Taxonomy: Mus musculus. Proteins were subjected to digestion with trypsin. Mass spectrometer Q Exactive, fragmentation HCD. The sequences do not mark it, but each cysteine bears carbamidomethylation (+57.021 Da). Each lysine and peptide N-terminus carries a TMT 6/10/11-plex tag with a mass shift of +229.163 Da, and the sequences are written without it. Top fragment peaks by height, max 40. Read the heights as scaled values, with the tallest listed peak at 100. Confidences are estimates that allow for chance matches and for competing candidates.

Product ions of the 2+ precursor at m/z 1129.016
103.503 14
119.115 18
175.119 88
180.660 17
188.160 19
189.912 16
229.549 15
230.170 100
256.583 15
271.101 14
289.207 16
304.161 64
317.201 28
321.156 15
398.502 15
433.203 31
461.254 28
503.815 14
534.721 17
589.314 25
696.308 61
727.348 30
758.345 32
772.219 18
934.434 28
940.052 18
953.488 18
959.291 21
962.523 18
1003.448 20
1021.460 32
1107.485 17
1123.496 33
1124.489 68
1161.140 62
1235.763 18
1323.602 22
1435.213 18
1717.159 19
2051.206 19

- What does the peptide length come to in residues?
  Its length is 18 residues.

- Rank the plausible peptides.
  SSGQESESIPEYTAEEER 99%

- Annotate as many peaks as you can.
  {"y1+ +R": 175.12, "y2+ +E": 304.16, "y3+ +E": 433.20, "y9+": 1123.50, "y11+ +SI": 1323.60, "b1+ +S": 317.20, "b3+ +SG": 461.25, "b4+ +Q": 589.31, "b7+ +ESE": 934.43, "b8+ +S": 1021.46, "b8-H2O+": 1003.45, "a1+": 289.21, "intact tag": 230.17}

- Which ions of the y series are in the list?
  y1, y2, y3, y9 and y11.